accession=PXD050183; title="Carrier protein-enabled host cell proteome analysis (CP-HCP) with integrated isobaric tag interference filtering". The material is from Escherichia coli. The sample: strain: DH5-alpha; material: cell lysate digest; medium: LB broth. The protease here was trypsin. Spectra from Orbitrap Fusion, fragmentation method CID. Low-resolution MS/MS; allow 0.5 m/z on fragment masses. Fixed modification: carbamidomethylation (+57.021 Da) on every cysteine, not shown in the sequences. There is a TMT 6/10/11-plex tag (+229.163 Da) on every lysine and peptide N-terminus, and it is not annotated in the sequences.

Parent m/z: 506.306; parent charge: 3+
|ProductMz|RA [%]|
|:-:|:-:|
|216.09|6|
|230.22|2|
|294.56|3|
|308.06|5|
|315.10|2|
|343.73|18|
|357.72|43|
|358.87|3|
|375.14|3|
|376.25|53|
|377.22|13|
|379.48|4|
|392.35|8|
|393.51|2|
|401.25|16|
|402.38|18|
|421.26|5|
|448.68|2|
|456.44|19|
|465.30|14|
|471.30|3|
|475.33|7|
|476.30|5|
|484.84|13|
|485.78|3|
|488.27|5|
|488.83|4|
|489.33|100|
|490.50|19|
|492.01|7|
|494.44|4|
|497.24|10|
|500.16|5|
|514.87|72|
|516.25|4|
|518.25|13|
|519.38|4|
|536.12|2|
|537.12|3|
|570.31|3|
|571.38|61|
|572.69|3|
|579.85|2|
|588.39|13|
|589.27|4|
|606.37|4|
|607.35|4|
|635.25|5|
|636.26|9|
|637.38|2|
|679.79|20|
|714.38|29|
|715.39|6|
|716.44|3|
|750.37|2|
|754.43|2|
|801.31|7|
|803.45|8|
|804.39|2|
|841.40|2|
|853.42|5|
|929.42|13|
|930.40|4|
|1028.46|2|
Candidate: AGCPVSQVLK 99%
Modified residues: only the fixed ones | Chemical formula: C61[13C]8H119N15[15N]2O18S | Calculated monoisotopic mass: 1515.8849 Da | Cleavages seen: 6 of 9 | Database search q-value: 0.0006 | From protein: Peroxiredoxin OsmC (osmC, P0C0L2) | Residues: 123-132 | Species: Escherichia coli | Order not shown by the fragments: A1-C3, P4-V5
Peak assignments:
357.72  b5^2+
376.25  y1
377.22  y1 isotope
392.35  b6-18^2+
401.25  b6^2+
402.38  y5^2+
456.44  b7-18^2+
465.30  b7^2+
471.30  y2-18
489.33  y2
490.50  y2 isotope
514.87  b8^2+
518.25  b3
519.38  b3 isotope
571.38  b9^2+
588.39  y3
589.27  y3 isotope
714.38  b5
715.39  b5 isotope
801.31  b6
803.45  y5
804.39  y5 isotope
929.42  b7
930.40  b7 isotope
1028.46  b8